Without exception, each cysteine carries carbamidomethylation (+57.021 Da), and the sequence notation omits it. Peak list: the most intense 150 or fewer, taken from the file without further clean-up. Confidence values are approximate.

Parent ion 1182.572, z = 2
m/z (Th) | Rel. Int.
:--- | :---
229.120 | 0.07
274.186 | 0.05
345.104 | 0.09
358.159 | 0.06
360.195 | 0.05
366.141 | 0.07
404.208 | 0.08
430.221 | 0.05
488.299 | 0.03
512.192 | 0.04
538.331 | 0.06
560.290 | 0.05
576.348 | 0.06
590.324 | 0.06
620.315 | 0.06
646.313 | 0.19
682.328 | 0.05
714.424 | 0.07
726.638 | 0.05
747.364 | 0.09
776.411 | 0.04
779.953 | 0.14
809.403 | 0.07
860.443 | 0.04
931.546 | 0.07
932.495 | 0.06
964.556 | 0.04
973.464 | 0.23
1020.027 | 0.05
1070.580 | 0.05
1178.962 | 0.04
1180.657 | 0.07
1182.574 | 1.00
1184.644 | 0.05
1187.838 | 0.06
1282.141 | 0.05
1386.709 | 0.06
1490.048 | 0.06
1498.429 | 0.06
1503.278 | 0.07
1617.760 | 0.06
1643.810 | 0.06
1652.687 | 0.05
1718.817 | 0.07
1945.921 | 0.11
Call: ASFLPFFDELSSYLTPMWGR (0.60)
Labelled peaks: int. DEL (358.159), y5 (646.313), y6 (747.364), y7 (860.443), y16^2 (973.464), p^2 (1182.574), b14 (1617.760), b15 (1718.817), y16 (1945.921)

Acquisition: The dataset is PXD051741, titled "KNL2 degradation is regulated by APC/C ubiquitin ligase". The sample comes from Arabidopsis thaliana. Recorded for this sample: extract: IgG bead affinity purification, in-gel tryptic digest. Protease: trypsin. These spectra were measured on maXis.